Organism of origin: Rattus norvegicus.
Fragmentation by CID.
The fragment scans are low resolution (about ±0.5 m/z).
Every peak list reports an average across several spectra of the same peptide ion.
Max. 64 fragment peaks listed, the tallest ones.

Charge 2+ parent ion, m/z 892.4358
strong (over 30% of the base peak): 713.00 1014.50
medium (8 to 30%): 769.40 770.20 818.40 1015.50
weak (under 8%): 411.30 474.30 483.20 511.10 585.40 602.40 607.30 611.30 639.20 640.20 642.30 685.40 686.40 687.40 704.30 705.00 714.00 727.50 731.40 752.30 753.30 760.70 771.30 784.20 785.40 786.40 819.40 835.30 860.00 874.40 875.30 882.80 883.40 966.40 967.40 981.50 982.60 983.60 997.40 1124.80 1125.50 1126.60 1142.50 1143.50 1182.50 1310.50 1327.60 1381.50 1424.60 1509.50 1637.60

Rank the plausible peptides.
MDLPGQQPVSEQAQQK, probability 0.99

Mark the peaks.
602.40  y5
731.40  y6
818.40  y7
1014.50  y9
1142.50  y10
713.00  y13(2+)
769.40  y14(2+)
966.40  b9
1125.50  y10-17
752.30  b7-18
883.40  parent-18(2+)
819.40  y7 13C
967.40  b9 13C
1015.50  y9 13C
1126.60  y10-17 13C
1143.50  y10 13C

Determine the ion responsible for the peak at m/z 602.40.
The peak at m/z 602.40 is y5: the last 5 residues (QAQQK), charge 1+.

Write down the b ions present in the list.
b9.

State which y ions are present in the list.
y5, y6, y7, y9, y10, y13 and y14.